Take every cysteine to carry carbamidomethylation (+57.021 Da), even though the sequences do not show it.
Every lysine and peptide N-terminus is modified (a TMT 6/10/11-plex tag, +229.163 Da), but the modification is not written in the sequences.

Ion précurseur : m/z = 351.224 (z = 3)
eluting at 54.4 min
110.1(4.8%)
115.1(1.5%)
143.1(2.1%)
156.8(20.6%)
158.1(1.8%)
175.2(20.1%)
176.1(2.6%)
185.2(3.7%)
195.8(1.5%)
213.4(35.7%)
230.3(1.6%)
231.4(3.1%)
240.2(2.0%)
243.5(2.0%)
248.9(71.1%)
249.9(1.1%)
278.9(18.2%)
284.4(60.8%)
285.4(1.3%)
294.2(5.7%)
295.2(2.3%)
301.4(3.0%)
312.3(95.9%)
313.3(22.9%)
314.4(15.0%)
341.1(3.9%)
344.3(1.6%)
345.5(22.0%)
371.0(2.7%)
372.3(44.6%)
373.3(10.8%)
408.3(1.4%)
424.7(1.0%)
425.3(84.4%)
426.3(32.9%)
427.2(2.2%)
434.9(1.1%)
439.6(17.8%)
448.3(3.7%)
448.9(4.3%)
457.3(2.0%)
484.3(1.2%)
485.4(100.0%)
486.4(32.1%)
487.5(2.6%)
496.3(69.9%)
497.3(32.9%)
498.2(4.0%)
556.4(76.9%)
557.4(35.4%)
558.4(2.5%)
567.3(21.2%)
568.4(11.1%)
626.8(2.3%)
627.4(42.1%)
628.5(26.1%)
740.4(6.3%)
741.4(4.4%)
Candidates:
1) AALAALHR (very strong, 99%)
Molecular formula: C44[13C]4H83N14[15N]O11; Theoretical neutral mass: 1050.6501 Da; Share of listed intensity explained: 85%; Bonds covered: 7 of 7; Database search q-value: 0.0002; Precursor neutral mass: 1050.650 Da
Explained peaks:
Imm-H 110.1
y2^2+ 156.8
y1 175.2
y3^2+ 213.4
y4^2+ 248.9
b4^2+ 278.9
y5^2+ 284.4
y2-H2O 294.2
b1 301.4
y2 312.3
prec-H2O^3+ 345.5
b6^2+ 371.0
b2 372.3
b2 13C 373.3
y3 425.3
y3 13C 426.3
b7^2+ 439.6
a3 457.3
b3 485.4
b3 13C 486.4
y4 496.3
b4 556.4
b4 13C 557.4
y5 567.3
b5 627.4
b6 740.4

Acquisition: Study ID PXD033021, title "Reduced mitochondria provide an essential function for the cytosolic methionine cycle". In terms of species, the sample is from Paratrimastix pyriformis. Experimental condition: material: cells; tmt channels: differential centrifugation subcellular fractions (LOPIT). Protease used: trypsin. Fragmentation: CID; instrument: Orbitrap Fusion. Fragment tolerance: 0.5 m/z.